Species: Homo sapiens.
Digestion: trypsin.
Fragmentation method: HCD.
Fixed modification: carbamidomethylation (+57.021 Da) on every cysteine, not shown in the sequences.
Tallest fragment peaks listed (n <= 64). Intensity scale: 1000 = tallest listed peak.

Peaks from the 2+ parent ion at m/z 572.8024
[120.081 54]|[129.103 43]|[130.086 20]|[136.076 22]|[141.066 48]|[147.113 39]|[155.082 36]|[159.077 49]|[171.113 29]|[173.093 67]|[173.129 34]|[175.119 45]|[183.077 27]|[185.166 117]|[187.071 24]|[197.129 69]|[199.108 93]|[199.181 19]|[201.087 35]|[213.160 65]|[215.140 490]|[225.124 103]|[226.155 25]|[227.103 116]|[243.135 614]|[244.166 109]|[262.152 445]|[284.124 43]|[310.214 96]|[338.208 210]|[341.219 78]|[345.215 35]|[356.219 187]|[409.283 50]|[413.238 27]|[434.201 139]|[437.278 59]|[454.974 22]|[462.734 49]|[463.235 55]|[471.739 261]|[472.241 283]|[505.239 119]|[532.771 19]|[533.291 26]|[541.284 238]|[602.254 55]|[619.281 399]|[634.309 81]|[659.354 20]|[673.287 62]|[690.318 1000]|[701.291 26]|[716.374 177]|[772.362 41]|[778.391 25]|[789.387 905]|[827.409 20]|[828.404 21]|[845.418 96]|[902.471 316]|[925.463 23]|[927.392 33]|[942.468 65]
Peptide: Q[Deamidated]LIVANAGDSR
Confidence in the match: confident, 99%
Mass error: +1.6 ppm; Intensity explained: 66%; Bonds covered: 8 of 10; Protein match: Protein phosphatase 1G (PPM1G, O15355); Residues: 340-350; Taxon: Homo sapiens; Residues whose order the peaks leave open: Q1-L2, G8-D9
Peak annotations: 175.119: y1 | 262.152: y2 | 434.201: y4 | 505.239: y5 | 619.281: y6 | 690.318: y7 | 789.387: y8 | 902.471: y9 | 243.135: b2 | 356.219: b3 | 602.254: y6-NH3 | 673.287: y7-NH3 | 772.362: y8-NH3 | 225.124: b2-H2O | 338.208: b3-H2O | 437.278: b4-H2O | 215.140: a2 | 171.113: internal VA | 185.166: internal IV-CO | 213.160: internal IV